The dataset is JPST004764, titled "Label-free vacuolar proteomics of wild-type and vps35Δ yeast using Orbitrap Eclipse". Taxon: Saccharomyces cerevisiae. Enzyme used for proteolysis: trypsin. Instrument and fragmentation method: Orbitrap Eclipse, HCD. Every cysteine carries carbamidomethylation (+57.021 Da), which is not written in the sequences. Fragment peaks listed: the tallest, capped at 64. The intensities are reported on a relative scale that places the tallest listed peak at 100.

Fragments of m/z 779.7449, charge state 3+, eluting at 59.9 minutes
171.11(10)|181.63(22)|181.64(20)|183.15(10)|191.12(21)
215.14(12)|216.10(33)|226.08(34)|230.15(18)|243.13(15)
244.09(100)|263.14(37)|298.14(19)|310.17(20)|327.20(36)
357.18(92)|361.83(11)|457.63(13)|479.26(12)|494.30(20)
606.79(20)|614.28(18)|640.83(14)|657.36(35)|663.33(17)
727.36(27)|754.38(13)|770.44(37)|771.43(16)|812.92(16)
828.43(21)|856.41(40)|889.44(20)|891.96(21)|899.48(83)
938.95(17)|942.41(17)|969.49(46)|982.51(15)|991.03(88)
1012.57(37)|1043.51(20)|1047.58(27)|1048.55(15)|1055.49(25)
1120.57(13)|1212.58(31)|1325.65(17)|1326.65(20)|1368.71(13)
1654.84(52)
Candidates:
1. NELPTKPSTDELLELYALYK: high, 99%
Modified residues: none | Intensity explained: 61% | Bond coverage: 10 of 19 | Protein: Acyl-CoA-binding protein (ACB1, P31787) | Position in protein: 14-33 | Species: Saccharomyces cerevisiae | Termini: one end was not made by the enzyme | Residues whose order the peaks leave open: N1-E2, P4-K6, P7-E11, A17-L18, Y19-K20
Fragment assignments:
| m/z | ion |
|---|---|
| 310.17 | y(2) |
| 494.30 | y(4) |
| 657.36 | y(5) |
| 770.44 | y(6) |
| 899.48 | y(7) |
| 1012.57 | y(8) |
| 1654.84 | y(14) |
| 991.03 | y(17)++ |
| 1047.58 | y(18)++ |
| 244.09 | b(2) |
| 357.18 | b(3) |
| 1212.58 | b(11) |
| 606.79 | b(11)++ |
| 1325.65 | b(12) |
| 663.33 | b(12)++ |
| 982.51 | y(17)-NH3++ |
| 226.08 | b(2)-H2O |
| 216.10 | a(2) |
| 215.14 | int. EL-CO |
| 230.15 | int. TK |
| 243.13 | int. EL |
| 327.20 | int. PTK |
| 1326.65 | b(12) M+1 |